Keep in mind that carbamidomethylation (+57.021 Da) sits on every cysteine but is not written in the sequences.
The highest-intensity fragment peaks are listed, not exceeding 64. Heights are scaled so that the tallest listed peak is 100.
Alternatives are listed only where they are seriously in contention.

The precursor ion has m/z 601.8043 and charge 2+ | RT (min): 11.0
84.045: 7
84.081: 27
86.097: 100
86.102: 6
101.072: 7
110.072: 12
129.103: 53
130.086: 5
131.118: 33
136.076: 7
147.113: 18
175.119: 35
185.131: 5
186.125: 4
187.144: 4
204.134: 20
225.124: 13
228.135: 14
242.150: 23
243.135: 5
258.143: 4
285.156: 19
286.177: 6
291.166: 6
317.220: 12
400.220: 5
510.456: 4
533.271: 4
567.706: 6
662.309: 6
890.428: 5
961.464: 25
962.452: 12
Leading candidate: LQADIENQSGK
ID confidence: 99%
PTMs: none
Calculated monoisotopic mass: 1201.5939 Da
Backbone bonds with an ion: 7 of 10
From protein: Arrestin domain-containing protein 1 (Arrdc1, Q99KN1)
Observed mass: 1201.594 Da
Residues whose order the peaks leave open: L1-Q2, D4-I5, N7-Q8
Fragment matches:
* 84.045 = Imm-E-18
* 84.081 = Imm-K-17
* 86.097 = Imm-L/I
* 101.072 = Imm-Q
* 129.103 = y1-18
* 130.086 = y1-17
* 147.113 = y1
* 186.125 = y2-18
* 204.134 = y2
* 225.124 = b2-17
* 242.150 = b2
* 243.135 = internal-IE
* 291.166 = y3
* 533.271 = y5
* 662.309 = y6
* 890.428 = y8
* 961.464 = y9

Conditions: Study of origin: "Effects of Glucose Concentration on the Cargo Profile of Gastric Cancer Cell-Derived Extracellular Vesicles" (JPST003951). Source species: Mus musculus. Enzyme used for proteolysis: trypsin. Analysis was carried out on Q Exactive.